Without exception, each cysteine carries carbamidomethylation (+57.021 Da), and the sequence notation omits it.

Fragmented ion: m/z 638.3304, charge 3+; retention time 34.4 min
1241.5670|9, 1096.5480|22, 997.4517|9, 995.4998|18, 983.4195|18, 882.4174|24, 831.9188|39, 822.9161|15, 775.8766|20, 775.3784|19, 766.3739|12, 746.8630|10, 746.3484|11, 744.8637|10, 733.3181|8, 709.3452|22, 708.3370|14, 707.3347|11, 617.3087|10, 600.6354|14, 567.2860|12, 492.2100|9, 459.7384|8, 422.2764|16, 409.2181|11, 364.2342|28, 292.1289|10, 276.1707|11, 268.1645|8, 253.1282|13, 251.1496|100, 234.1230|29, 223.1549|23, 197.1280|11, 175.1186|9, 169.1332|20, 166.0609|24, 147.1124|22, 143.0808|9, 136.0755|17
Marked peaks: y1 = 147.1124; y3 = 422.2764; y7 = 882.4174; y8 = 995.4998; y9 = 1096.5480; y10(2+) = 617.3087; y13(2+) = 746.8630; y14(2+) = 775.3784; y15(2+) = 831.9188; y16(3+) = 600.6354; b2 = 251.1496; b3 = 364.2342; b8(2+) = 409.2181; b9(2+) = 459.7384; b14(2+) = 746.3484; y14-H2O(2+) = 766.3739; y15-H2O(2+) = 822.9161; a2 = 223.1549; internal FK = 276.1707; y14(2+) isotope = 775.8766
Rank 1: LHLGSTAHTLSEEDFKK
Est. probability: 0.99
Alternatives: none
PTMs: none
Monoisotopic mass: 1911.9690 Da
Precursor mass error: +0.2 ppm
Intensity explained: 62%
Backbone bonds with an ion: 10 of 16
From protein: vesicle-fusing ATPase (100118923, A0A7M7H6P5)
Position in protein: 309-325
Neutral mass: 1911.969 Da

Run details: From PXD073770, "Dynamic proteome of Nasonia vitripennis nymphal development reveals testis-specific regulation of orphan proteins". Organism(s): Nasonia vitripennis. The digestion used trypsin. Mass spectrometer: Q Exactive HF.